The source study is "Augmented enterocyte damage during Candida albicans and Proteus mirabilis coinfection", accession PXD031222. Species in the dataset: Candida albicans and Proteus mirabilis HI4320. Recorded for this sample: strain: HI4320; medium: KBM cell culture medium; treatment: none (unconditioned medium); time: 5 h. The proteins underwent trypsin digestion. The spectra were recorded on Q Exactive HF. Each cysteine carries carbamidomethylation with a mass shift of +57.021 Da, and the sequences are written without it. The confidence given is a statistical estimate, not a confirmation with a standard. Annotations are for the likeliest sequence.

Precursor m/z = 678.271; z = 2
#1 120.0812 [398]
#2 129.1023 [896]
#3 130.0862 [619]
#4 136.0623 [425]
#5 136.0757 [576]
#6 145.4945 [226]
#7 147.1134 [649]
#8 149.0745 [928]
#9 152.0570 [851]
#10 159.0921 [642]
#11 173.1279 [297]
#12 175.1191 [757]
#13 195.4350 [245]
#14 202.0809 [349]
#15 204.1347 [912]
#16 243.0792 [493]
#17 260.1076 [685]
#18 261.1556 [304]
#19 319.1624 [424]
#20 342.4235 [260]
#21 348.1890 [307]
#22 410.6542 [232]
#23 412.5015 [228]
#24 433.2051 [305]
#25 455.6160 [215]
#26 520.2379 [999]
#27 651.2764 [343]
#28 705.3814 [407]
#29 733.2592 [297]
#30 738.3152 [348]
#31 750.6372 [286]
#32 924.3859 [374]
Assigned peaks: y1 +K at 147.1134, y2 +G at 204.1347, y3 +D at 319.1624, y4 +N at 433.2051, y5 +S at 520.2379, y6 +M at 651.2764, y7 +S at 738.3152, y8 +W at 924.3859, b2 +MQ at 260.1076, y1-H2O at 129.1023, y1-NH3 at 130.0862, b2-NH3 at 243.0792, int. SN at 202.0809, immonium W at 159.0921
Matches:
  MQGDWSMSNDGK | almost certain
Calculated mass: 1354.5282 Da
Explained intensity: 53%
Species: Proteus mirabilis
Measured neutral mass: 1354.527 Da